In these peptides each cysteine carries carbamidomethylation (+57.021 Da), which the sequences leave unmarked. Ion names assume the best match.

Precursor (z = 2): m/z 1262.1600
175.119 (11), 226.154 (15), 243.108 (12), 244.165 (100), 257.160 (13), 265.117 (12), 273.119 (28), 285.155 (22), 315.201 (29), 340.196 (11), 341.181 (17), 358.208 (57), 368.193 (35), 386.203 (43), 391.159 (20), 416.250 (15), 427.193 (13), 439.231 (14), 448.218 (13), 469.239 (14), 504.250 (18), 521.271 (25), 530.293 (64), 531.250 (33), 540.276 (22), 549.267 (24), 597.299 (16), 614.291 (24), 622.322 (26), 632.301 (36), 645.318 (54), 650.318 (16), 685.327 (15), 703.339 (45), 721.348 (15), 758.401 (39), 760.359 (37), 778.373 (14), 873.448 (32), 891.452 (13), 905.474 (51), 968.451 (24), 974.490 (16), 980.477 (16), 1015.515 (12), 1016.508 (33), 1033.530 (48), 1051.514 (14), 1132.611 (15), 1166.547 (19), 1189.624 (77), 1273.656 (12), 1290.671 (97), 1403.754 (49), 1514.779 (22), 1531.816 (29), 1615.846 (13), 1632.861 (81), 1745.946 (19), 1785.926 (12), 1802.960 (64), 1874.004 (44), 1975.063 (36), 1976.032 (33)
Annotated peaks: 244.165 = y2, 315.201 = y3, 416.250 = y4, 530.293 = y5, 645.318 = y6, 758.401 = y7, 905.474 = y8, 1033.530 = y9, 1132.611 = y10, 1189.624 = y11, 1290.671 = y12, 1403.754 = y13, 1531.816 = y14, 1632.861 = y15, 1745.946 = y16, 1802.960 = y17, 1874.004 = y18, 1975.063 = y19, 273.119 = b4, 386.203 = b5, 549.267 = b6, 650.318 = b7, 721.348 = b8, 778.373 = b9, 891.452 = b10, 226.154 = y2-H2O, 1015.515 = y9-H2O, 1016.508 = y9-NH3, 1273.656 = y12-NH3, 1514.779 = y14-NH3, 1615.846 = y15-NH3, 1785.926 = y17-NH3, 368.193 = b5-H2O, 531.250 = b6-H2O, 632.301 = b7-H2O, 703.339 = b8-H2O, 760.359 = b9-H2O, 873.448 = b10-H2O, 974.490 = b11-H2O, 1976.032 = b20-H2O, 358.208 = a5, 521.271 = a6, 622.322 = a7, 265.117 = internal-YT, 285.155 = internal-GVQ
Best match: TGGGLYTAGLTQLTGVQFLDNTAPK - near certain, 99%
Modifications: none
Share of listed intensity explained: 84%
Cleavages seen: 20 of 24
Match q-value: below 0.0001
Species: Phaeodactylum tricornutum
Residues whose order the peaks leave open: T1-G4, P24-K25

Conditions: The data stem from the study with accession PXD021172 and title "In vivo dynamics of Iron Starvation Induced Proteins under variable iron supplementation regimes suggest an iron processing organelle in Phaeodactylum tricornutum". The sample comes from Phaeodactylum tricornutum. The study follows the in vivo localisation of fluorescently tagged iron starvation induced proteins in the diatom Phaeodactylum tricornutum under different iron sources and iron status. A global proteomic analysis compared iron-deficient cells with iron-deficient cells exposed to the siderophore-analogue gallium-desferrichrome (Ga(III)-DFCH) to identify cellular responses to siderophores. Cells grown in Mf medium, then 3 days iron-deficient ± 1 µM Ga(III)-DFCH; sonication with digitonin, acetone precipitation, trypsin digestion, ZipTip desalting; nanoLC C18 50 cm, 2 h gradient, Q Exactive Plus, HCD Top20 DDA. The sample: material: cells. Digestion: trypsin. The spectra were recorded on Q Exactive Plus.